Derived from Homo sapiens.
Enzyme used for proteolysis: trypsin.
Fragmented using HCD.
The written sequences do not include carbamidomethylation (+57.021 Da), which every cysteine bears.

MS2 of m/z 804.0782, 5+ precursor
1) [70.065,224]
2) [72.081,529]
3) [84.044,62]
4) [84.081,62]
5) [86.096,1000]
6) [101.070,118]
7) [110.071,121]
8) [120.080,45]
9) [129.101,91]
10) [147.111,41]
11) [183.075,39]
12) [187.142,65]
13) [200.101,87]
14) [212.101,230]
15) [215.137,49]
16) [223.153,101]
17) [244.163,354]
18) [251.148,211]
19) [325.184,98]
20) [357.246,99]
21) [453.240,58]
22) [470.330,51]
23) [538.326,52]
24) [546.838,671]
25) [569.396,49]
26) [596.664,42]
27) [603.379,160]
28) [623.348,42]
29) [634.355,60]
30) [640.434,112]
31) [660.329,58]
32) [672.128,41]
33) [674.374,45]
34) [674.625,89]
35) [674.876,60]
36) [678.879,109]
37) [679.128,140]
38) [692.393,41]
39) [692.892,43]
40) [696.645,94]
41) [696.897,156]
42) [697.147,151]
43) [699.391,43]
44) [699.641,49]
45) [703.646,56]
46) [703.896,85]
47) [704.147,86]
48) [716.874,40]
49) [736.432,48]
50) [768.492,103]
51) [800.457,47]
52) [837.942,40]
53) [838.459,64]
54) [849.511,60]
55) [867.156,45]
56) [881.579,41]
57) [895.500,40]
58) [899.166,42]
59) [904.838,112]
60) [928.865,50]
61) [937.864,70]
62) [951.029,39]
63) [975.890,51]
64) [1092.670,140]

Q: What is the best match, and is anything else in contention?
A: HLQLAIRNDEELNKLLGKVTIAQGGVLPNIQAVLLPK (90%)

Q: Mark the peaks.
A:
86.096 imm(L/I)
546.838 y10 2+
72.081 imm(V)
244.163 y2
212.101 internal-PN
70.065 imm(P)
251.148 b2
603.379 y11 2+
1092.670 y10
110.071 imm(H)
101.070 imm(Q)
640.434 y6
904.838 b25 3+
768.492 y7
223.153 a2
357.246 y3
325.184 internal-LPN
129.101 y1-H2O
200.101 internal-AQ
937.864 b26 3+
187.142 internal-TI-CO
84.081 imm(K-NH3)
84.044 imm(E-H2O)
634.355 b16 3+
660.329 b11 2+
453.240 internal-PNIQ
538.326 y10-NH3 2+
470.330 y4
215.137 internal-TI
569.396 y5
800.457 b21 3+
623.348 internal-PNIQAV
596.664 b15 3+
881.579 y8
147.111 y1
716.874 b12 2+
837.942 b14 2+
951.029 b16 2+

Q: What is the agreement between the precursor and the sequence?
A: By calculation the m/z is 804.0735, which means an error of +5.9 ppm.

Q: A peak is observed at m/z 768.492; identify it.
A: The signal at m/z 768.492 corresponds to y7, namely the last 7 residues (QAVLLPK), charge 1+.

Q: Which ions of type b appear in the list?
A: b2, b11, b12, b14, b15, b16, b21, b25 and b26.